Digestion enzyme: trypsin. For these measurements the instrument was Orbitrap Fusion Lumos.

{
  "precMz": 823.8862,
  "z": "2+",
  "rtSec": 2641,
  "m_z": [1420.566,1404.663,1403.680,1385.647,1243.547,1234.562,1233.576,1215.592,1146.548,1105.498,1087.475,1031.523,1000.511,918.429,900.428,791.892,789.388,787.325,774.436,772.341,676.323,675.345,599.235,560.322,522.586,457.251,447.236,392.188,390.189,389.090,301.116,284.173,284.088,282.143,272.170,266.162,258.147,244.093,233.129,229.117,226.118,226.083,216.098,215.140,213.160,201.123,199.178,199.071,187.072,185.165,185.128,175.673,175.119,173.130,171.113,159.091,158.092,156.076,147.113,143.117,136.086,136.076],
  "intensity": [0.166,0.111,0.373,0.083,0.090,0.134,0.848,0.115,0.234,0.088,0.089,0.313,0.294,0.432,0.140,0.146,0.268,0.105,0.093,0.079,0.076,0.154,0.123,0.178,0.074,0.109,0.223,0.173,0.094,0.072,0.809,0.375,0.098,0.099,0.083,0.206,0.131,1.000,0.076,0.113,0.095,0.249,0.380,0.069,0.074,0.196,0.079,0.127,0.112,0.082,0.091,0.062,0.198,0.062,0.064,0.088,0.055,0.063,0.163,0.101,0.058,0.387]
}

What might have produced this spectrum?
NEGLSN[Deamidated]IENDLYHK, probability 0.99

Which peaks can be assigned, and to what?
b2 (244.09) | y10 (1233.58) | b3 (301.12) | y7 (918.43) | imm Y (136.08) | a2 (216.10) | y2 (284.17) | y12 (1403.68) | y8 (1031.52) | y6 (789.39) | b2-H2O (226.08) | y9 (1146.55) | y3 (447.24) | y2-H2O (266.16) | internal LS (201.12) | y4 (560.32) | y1 (147.11) | y5 (675.35) | y7-H2O (900.43) | internal GLS (258.15) | b6-NH3 (599.24) | internal N[Deamidated]I (229.12) | internal EG (187.07) | internal GL-CO (143.12) | b3-NH3 (284.09) | internal GL (171.11) | internal LS-CO (173.13)